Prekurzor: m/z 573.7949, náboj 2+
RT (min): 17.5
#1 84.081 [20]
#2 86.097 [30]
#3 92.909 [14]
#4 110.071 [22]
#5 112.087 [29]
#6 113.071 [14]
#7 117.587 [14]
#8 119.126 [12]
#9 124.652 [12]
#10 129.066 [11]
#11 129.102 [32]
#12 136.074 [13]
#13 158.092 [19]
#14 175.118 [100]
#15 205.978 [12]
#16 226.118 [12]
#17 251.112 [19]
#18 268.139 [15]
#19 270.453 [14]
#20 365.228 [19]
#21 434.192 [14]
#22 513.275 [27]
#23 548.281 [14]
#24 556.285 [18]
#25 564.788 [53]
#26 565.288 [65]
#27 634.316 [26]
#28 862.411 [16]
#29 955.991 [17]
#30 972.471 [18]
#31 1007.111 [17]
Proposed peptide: QRLDSLSGDR
Posterior probability: 90%
Lower-ranked matches: none found
Modifications: none; Formula: C45H79N17O18; Calculated mass: 1145.5789 Da; Protein: Valine--tRNA ligase (valS, A0A0K2GDE5); Organism: Nitrospira moscoviensis; Precursor neutral mass: 1145.575 Da; Residues whose order the peaks leave open: Q1-R2, L3-D4, S5-L6, S7-D9
Matched peaks: y1 (175.118), precursor-NH3²⁺ (565.288), precursor-H2O²⁺ (564.788), imm L/I (86.097), imm R-NH3 (112.087), b4 (513.275), y6 (634.316), y1-NH3 (158.092), b9 (972.471), y8 (862.411), b2-NH3 (268.139), y4 (434.192)

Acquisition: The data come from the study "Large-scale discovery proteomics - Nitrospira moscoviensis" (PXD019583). Sampled organism(s): Nitrospira moscoviensis. The sample: run type: fraction series; strain: M-1; genome: NZ_CP011801.1; material: cells; medium: NOB mineral salts medium with nitrite; setting: membrane bioreactor, steady state; extract: soluble protein fraction, high pH reversed-phase fractionated; fraction: high pH fraction 2. Protein cleavage by trypsin. Instrument | Q Exactive.